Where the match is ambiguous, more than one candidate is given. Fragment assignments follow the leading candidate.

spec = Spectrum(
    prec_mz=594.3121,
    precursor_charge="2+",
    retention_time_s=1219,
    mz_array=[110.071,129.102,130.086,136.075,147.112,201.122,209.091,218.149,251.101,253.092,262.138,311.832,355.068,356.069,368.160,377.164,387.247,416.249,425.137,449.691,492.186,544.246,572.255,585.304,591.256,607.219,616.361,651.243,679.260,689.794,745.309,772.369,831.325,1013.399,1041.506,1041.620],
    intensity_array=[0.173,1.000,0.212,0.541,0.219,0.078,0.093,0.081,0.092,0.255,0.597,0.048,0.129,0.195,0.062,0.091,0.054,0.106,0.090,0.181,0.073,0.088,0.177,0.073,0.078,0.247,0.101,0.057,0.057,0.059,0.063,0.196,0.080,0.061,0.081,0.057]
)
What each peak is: 147.112 = y1 | 218.149 = y2 | 416.249 = y4 | 616.361 = y6 | 572.255 = b4 | 772.369 = b6 | 1041.506 = b9 | 129.102 = y1-H2O | 130.086 = y1-NH3 | 201.122 = y2-NH3 | 585.304 = prec-H2O++
Putative peptide: RWNDLSPTAK
How sure: fairly high
Modifications: none | Matched intensity: 40% | Bond coverage: 4 of 9 | Taxon: Mycolicibacterium smegmatis | Measured neutral mass: 1186.610 Da

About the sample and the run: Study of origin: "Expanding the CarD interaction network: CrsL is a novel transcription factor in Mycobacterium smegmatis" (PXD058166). This one is from Mycolicibacterium smegmatis. Recorded for this sample: material: cells; genotype: ApeB-FLAG; treatment: anhydrotetracycline induction; dose: 10 ng/mL anhydrotetracycline; time: stationary phase (24 h); medium: Middlebrook 7H9 with 0.2% glycerol and 0.05% Tween 80; extract: anti-FLAG immunoprecipitation eluate. Cleaved with trypsin. Peptides were fragmented with HCD and the spectra were recorded on Orbitrap Fusion Lumos.